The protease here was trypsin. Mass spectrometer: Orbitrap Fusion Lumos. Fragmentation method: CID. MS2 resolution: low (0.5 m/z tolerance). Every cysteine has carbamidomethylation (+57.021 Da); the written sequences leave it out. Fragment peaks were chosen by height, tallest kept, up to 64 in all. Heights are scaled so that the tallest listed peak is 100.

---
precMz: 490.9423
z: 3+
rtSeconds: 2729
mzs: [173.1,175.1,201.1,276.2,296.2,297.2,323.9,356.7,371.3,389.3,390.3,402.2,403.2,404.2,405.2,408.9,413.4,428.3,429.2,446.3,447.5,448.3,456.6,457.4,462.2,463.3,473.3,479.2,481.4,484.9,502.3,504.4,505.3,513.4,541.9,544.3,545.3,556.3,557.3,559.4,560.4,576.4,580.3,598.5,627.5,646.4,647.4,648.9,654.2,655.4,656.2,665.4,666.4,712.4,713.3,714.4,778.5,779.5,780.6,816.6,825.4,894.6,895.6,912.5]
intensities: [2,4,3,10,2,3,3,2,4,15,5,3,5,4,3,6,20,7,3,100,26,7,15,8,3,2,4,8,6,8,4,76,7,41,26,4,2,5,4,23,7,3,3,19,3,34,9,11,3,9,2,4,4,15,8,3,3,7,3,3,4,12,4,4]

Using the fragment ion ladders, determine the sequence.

From precursor m/z 490.9423 and charge 3+, the neutral mass comes to 1469.805 Da.

y series, C-terminal end first, starting from the mass of water plus a proton (19.018):
y1 175.1: +156.1 = R
y2 276.2: +101.1 = T
y3 389.3: +113.1 = L/I
y4 446.3: +57.0 = G
y5 559.4: +113.1 = L/I
y6 646.4: +87.0 = S
y8 816.6: +170.2 = maybe A + V, or G + L/I; order not shown
The gap from the last y ion to the whole peptide (MH+) is 654.2, which corresponds to an open gap

b series, N-terminal residue first, counted from a proton (1.007):
b ion 402.2: +401.2 = an open gap
b ion 556.3: +154.1 = maybe G + P; order not shown
b ion 655.4: +99.1 = V
b ion 712.4: +57.0 = G
b ion 825.4: +113.0 = L/I
b ion 912.5: +87.1 = S

The steps fix [401.2 Da][154.1 Da]VGLSLGLTR, where a mass stands for residues that they leave open. Leu and Ile weigh the same, so both are written L.

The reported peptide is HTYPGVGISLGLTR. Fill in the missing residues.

HTY weighs 401.170, for the gap of 401.2.
PG weighs 154.074, for the gap of 154.1.
Total: 1469.799 Da calculated, 1469.805 Da from the precursor.

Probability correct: 0.99
Peak identities:
ion	m/z
y1 +R	175.1
y2 +T	276.2
y3 +L	389.3
y4 +G	446.3
y5 +L	559.4
y6 +S	646.4
y8 +GI	816.6
y8++	408.9
b3 +HTY	402.2
b5 +PG	556.3
b6 +V	655.4
b7 +G	712.4
b7++	356.7
b8 +I	825.4
b8++	413.4
b9 +S	912.5
b9++	456.6
b10++ +L	513.4
b11++ +G	541.9
b12++ +L	598.5
b13++ +T	648.9
y4-H2O	428.3
b10-H2O++	504.4
y3 isotope	390.3
y4 isotope	447.5
y5 isotope	560.4
y6 isotope	647.4
b6 isotope	656.2
b7 isotope	713.3